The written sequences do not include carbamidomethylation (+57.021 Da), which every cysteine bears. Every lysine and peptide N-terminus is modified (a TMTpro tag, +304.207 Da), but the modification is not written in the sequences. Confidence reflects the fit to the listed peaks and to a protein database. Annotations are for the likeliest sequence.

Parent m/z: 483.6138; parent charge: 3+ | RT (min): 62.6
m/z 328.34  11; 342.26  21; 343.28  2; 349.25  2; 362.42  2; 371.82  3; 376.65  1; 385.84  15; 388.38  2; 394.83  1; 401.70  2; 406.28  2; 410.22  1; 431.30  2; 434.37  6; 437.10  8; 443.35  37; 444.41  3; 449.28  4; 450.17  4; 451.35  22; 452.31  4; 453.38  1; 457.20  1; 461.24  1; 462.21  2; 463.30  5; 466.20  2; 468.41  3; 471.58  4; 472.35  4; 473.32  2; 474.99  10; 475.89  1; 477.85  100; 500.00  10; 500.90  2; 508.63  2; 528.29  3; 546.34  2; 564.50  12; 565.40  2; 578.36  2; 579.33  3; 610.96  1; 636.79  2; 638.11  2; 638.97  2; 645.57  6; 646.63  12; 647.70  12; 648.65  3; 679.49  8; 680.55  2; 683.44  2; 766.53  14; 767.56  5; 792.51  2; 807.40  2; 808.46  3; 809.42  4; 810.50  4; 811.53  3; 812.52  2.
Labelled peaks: y1 +K at 451.35, y2 +L at 564.50, y3 +D at 679.49, y4 +S at 766.53, b2 +GS at 449.28, b4^2+ +PH at 342.26, b5^2+ +S at 385.84, b6^2+ +D at 443.35, b7^2+ +L at 500.00, precursor-H2O^3+ at 477.85, y2 isotope at 565.40, y3 isotope at 680.55, y4 isotope at 767.56
Call: GSPHSDLK
Match confidence: almost certain, 99%
PTMs: only the fixed ones
Formula: C51[13C]14H107N13[15N]4O19
Monoisotopic mass: 1447.8280 Da
Precursor error: -5.8 ppm
Cleavages seen: 5 of 7
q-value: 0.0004
Protein: Nuclear receptor corepressor 1 (NCOR1, O75376)
Residues: 1280-1287
Observed mass: 1447.820 Da

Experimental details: Sample species: Homo sapiens. Conditions of this sample: strain: HEK293A; material: cells; extract: streptavidin pulldown of biotinylated proteins; multiplexed conditions: Galphaq(Q209L)-TurboID, Galphaq(wild type)-TurboID, TurboID-CaaX control. Proteins were cut into peptides with trypsin. The mass spectrometer used was Orbitrap Fusion, with CID as the fragmentation method. Fragment masses are of low resolution, good to about 0.5 m/z.